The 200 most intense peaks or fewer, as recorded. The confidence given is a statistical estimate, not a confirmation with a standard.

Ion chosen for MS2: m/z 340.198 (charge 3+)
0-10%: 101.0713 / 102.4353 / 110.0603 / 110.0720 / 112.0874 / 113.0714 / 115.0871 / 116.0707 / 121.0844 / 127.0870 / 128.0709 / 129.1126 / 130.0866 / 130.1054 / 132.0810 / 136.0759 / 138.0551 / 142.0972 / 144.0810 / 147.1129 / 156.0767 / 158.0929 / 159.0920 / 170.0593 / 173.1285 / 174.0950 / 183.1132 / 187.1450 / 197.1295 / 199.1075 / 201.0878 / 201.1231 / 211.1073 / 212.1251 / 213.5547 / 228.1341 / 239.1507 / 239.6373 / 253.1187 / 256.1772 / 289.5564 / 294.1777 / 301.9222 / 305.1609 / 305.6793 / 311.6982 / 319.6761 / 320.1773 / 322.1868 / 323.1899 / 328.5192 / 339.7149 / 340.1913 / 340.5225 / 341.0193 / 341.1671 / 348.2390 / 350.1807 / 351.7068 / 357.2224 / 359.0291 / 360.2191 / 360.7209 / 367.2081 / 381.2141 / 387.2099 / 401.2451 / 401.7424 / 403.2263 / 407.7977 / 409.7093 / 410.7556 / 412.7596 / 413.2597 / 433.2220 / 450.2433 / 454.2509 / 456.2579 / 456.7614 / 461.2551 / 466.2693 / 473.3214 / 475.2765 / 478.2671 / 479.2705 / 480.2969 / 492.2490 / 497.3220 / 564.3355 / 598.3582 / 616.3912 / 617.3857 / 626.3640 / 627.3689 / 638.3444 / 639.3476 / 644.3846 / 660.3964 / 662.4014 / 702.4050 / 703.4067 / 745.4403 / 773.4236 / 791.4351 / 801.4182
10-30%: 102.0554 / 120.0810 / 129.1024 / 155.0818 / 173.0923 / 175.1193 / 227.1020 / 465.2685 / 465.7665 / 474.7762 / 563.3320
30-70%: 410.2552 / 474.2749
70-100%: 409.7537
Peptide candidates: {"AEVRLQFR": "very strong"}
Modifications: none; Formula: C45H75N15O12; Share of listed intensity explained: 65%
Assigned peaks:
409.7537 y6++
474.2749 y7++
410.2552 y6++ M+1
173.0923 a2
474.7762 y7++ M+1
102.0554 imm E
465.2685 y7-H2O++
465.7665 y7-H2O++ M+1
120.0810 imm F
563.3320 y4
175.1193 y1
201.0878 b2
702.4050 y5-NH3
360.2191 y5++
410.7556 y6++ M+2
475.2765 y7++ M+2
322.1868 y2
450.2433 y3
466.2693 y7-H2O++ M+2
401.2451 y6-NH3++
112.0874 imm R-NH3
158.0929 y1-NH3
497.3220 int. VRLQ
305.1609 y2-NH3
360.7209 y5++ M+1
433.2220 y3-NH3
564.3355 y4 M+1
703.4067 y5-NH3 M+1
351.7068 y5-NH3++
174.0950 a2 M+1
256.1772 int. VR
101.0713 imm Q
323.1899 y2 M+1
456.2579 b4
129.1126 imm R
121.0844 imm F M+1

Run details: The material is from Mus musculus. Experimental condition: strain: C57BL/10J; extract: SDS lysate, MED FASP LysC and trypsin digest. Digestion: trypsin. How were the spectra acquired? On Q Exactive HF, using HCD.